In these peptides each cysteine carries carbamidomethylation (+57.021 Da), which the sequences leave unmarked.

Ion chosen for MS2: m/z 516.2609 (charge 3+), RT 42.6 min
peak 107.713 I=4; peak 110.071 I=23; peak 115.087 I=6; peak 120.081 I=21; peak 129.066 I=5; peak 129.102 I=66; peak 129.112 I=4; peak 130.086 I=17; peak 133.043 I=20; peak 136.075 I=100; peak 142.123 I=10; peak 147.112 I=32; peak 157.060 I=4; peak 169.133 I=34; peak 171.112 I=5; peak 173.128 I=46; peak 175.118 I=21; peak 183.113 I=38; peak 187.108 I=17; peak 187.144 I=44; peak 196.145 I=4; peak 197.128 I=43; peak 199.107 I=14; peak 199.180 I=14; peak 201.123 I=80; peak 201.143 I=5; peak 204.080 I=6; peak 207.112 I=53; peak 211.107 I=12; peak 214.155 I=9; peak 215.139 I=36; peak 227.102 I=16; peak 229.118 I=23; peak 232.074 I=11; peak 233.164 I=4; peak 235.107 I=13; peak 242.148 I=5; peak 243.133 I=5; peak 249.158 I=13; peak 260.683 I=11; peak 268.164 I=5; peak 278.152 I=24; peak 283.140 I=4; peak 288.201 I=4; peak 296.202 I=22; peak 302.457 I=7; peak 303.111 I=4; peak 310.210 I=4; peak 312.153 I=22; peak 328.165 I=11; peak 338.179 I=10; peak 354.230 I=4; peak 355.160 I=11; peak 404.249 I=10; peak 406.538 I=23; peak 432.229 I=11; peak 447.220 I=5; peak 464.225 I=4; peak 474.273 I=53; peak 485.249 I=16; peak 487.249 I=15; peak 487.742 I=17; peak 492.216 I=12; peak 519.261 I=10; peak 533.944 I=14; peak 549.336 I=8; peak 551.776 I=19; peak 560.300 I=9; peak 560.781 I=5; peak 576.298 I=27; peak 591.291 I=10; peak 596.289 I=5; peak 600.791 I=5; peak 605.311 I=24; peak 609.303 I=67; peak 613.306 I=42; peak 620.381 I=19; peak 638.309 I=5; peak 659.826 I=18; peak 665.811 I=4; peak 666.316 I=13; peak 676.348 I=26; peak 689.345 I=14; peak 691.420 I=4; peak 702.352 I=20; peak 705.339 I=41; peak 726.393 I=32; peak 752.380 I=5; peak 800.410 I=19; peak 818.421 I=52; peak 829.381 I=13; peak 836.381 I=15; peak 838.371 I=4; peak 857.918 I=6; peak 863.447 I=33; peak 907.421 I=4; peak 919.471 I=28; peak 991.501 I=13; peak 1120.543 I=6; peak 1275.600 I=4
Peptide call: EVTPEQHIQFYR
Estimated confidence: 0.99
Modifications: none
Cleavages seen: 10 of 11
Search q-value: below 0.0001
Organism: Nasonia vitripennis
Neutral mass: 1545.761 Da
Stretches of unproven order: E1-V2
Marked peaks:
110.071: H immonium
120.081: F immonium
129.112: R immonium
136.075: Y immonium
175.118: y1
201.123: a2
211.107: b2-H2O
229.118: b2
243.133: y3(2+)
312.153: b3-H2O
338.179: y2
355.160: int PEQ
406.538: y9(3+)
432.229: y6(2+)
485.249: y3
487.742: y7-NH3(2+)
492.216: int PEQH
551.776: y8-H2O(2+)
560.781: y8(2+)
596.289: y4-NH3
600.791: y9-NH3(2+)
605.311: b10(2+)
609.303: y9(2+)
613.306: y4
659.826: y10(2+)
666.316: b6-H2O
726.393: y5
863.447: y6
991.501: y7
1120.543: y8
Probable co-eluting peptide: QIKPVAACAMPVMK [z=3] - y1 147.112, b2 242.148, y2 278.152, y4 474.273, y6 676.348, y7 836.381, y8 907.421

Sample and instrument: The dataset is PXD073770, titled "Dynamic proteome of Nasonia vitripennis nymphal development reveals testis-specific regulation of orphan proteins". Organism(s): Nasonia vitripennis. Proteins were proteolysed with trypsin. MS/MS acquired on Q Exactive HF.